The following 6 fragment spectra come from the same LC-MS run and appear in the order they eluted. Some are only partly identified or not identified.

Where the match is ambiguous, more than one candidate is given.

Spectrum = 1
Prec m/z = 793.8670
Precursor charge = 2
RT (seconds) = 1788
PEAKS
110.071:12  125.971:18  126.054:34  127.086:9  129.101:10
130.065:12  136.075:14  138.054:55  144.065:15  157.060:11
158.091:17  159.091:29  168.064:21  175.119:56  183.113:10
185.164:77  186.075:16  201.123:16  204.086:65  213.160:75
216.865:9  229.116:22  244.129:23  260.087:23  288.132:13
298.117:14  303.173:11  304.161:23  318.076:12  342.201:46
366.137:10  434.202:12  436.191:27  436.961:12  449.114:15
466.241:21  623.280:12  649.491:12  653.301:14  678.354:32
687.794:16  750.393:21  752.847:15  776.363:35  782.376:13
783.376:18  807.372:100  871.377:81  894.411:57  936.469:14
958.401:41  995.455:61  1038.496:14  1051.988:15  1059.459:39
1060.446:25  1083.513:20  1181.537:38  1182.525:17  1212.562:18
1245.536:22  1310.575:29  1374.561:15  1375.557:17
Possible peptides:
  LVEWTSPGHM[Oxidation]EER - 0.95
Mods: oxidation on M10
Monoisotopic mass: 1585.7195 Da
Bond coverage: 7 of 12
Neutral mass: 1585.719 Da
Fragment annotation: y1 175.12 | y2 304.16 | y7 871.38 | y7²⁺ 436.19 | y8 958.40 | y9 1059.46 | y10 1245.54 | y10²⁺ 623.28 | y11 1374.56 | y11²⁺ 687.79 | b2 213.16 | b3 342.20 | y1-NH3 158.09 | y5-CH4SO 653.30 | y7-CH4SO 807.37 | y8-CH4SO 894.41 | y9-CH4SO 995.46 | y10-CH4SO 1181.54 | y11-CH4SO 1310.58 | a2 185.16 | H immonium 110.07 | W immonium 159.09 | y11+i 1375.56

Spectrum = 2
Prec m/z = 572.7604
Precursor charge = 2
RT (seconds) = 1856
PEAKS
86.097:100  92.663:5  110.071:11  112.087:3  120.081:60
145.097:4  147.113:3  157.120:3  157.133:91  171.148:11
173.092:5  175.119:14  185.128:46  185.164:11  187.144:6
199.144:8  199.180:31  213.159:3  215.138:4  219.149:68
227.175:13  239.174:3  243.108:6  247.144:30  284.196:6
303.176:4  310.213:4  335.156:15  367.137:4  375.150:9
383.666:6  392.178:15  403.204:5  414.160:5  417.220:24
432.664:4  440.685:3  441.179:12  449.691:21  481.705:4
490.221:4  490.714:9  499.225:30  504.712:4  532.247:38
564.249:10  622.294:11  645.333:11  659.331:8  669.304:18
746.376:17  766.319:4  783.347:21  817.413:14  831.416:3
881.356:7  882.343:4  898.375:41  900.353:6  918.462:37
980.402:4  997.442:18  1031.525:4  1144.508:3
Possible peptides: none found
Neutral mass: 1143.506 Da
Seems to contain ions of: ILTATIENNR, charge 2, m/z 572.82; its peaks: y1 175.12 | b2 227.18 | y3 403.20 | y4 532.25 | y5 645.33 | y6 746.38 | y7 817.41 | y8 918.46

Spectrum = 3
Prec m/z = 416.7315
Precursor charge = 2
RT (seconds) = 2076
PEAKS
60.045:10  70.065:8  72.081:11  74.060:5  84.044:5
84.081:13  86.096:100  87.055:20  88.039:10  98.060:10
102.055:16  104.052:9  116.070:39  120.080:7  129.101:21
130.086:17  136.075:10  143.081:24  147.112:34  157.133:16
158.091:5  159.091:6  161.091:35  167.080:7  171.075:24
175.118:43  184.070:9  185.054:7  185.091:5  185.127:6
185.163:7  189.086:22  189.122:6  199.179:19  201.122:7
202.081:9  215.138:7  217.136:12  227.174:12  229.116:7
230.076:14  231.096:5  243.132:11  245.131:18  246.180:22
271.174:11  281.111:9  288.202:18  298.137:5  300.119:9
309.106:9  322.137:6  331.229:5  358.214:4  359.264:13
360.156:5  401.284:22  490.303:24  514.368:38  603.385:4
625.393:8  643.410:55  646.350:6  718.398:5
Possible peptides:
  NDIMLVK - 0.85
  NDLMLVK - 0.15
Mass alone cannot separate the I and L versions.
Mods: none
Monoisotopic mass: 831.4524 Da
Bond coverage: 5 of 6
Neutral mass: 831.448 Da
Fragment annotation, taking the likeliest candidate: y1 147.11 | y2 246.18 | y3 359.26 | y4 490.30 | y5 603.39 | b2 230.08 | y1-H2O 129.10 | y1-NH3 130.09 | a1 87.06 | a2 202.08 | int. IML 358.21 | int. DIM 360.16 | V immonium 72.08 | K-NH3 immonium 84.08 | L/I immonium 86.10 | D immonium 88.04 | M immonium 104.05

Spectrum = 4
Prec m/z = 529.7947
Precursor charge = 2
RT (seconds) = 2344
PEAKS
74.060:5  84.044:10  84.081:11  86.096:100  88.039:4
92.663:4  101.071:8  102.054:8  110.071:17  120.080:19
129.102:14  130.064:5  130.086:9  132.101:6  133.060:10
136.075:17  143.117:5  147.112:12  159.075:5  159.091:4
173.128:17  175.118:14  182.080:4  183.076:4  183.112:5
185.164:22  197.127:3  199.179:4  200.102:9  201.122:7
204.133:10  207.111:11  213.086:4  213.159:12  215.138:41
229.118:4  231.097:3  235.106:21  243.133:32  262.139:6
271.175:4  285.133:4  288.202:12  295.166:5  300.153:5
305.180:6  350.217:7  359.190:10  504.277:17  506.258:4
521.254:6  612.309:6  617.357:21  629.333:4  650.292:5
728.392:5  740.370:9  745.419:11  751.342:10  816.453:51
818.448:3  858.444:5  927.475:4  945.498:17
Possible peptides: no reliable match
Neutral mass: 1057.575 Da

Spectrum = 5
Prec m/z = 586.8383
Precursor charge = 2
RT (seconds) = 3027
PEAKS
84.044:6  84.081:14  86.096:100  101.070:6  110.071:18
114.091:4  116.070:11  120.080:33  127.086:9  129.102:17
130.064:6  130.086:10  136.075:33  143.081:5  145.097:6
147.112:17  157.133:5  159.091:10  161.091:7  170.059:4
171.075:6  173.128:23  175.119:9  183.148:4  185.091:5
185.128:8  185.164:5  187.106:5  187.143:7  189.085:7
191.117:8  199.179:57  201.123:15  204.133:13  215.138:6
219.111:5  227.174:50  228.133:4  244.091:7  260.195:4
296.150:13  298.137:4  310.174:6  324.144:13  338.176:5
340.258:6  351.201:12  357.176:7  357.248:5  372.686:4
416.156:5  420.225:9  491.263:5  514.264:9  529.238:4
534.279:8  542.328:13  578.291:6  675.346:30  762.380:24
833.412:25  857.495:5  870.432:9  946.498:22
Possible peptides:
  LLLASPSAC[Carbamidomethyl]LK - 0.99
Mods: carbamidomethylation on C9
Monoisotopic mass: 1171.6635 Da
Bond coverage: 9 of 10
Neutral mass: 1171.662 Da
Fragment annotation: y1 147.11 | y2 260.20 | y3 420.23 | y4 491.26 | y5 578.29 | y6 675.35 | y6²⁺ 338.18 | y7 762.38 | y8 833.41 | y9 946.50 | b2 227.17 | b3 340.26 | y1-H2O 129.10 | y1-NH3 130.09 | y7-H2O²⁺ 372.69 | a2 199.18 | int. LA-CO 157.13 | int. SP 185.09 | int. LA 185.13 | int. PSAC[Carbamidomethyl] 416.16 | int. PSAC[Carbamidomethyl]L 529.24 | K-NH3 immonium 84.08 | L/I immonium 86.10

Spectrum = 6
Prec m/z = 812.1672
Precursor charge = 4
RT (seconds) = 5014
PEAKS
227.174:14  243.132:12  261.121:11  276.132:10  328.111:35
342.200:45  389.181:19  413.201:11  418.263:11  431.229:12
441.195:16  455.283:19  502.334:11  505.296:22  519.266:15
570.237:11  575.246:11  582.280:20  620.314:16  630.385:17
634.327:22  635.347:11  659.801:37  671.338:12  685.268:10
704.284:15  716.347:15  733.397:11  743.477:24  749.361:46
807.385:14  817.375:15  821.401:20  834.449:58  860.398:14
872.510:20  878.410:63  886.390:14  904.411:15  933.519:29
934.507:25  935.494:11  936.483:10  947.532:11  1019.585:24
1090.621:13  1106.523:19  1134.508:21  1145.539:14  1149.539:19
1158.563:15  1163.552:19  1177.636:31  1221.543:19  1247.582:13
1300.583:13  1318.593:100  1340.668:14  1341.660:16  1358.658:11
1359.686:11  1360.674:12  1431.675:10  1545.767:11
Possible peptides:
  VLELPYQGEELSMVILLPDDIEDESTGLK - 0.90
Mods: none
Monoisotopic mass: 3244.6312 Da
Bond coverage: 11 of 28
Neutral mass: 3244.640 Da
Fragment annotation: y4 418.26 | y5 505.30 | y7 749.36 | y8 878.41 | y10 1106.52 | y11 1221.54 | y12 1318.59 | y12²⁺ 659.80 | y13 1431.68 | y13²⁺ 716.35 | b3 342.20 | b4 455.28 | b10 1158.56 | y8-H2O 860.40 | y12-H2O 1300.58 | b12-H2O 1340.67 | b12-NH3 1341.66 | int. PDD 328.11 | int. PYQ 389.18 | int. LSMV 431.23 | int. LPDD 441.20 | int. PDDIE 570.24 | int. PYQGE 575.25 | int. PDDIED 685.27 | int. PYQGEE 704.28

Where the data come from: The origin of the sample is Homo sapiens. Salivary proteins methanol/chloroform precipitated, FASP trypsin digestion, C18 desalting; nanoLC C18 (60 min 6-40% acetonitrile gradient) on Q Exactive Orbitrap, top-10 data-dependent acquisition, positive mode. Sample conditions: material: saliva. Peptides were generated by digestion with trypsin. Fragmentation by HCD; spectra measured on Q Exactive.